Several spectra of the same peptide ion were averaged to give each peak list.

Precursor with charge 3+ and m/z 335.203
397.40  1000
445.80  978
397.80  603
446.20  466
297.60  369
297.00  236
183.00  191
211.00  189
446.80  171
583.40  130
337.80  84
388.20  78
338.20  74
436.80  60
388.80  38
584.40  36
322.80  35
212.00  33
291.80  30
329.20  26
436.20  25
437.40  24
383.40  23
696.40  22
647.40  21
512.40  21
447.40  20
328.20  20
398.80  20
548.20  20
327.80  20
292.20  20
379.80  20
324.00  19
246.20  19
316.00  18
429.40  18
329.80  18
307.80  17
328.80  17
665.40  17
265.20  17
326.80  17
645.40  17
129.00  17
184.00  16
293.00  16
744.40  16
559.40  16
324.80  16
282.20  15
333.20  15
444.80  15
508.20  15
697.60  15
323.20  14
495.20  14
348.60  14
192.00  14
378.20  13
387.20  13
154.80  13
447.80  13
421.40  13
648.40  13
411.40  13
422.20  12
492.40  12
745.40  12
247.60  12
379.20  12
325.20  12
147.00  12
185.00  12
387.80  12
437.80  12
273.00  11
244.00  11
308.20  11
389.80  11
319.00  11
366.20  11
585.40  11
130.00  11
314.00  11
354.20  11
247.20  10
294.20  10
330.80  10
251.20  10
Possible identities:
* IPPLAEHVK (very strong, 99%)
Monoisotopic mass: 1002.5862 Da | Intensity explained: 48%
Explained peaks: y3 at 383.40 | y4 at 512.40 | y5 at 583.40 | y6 at 696.40 | y7++ at 397.40 | y8++ at 445.80 | y8+++ at 297.60 | y8-H2O++ at 436.80 | b2 or b4++ at 211.00 | y5 M+1 at 584.40

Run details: The sample material stems from Danio rerio. Fragmentation type: CID. Fragment m/z values are accurate only to about 0.5.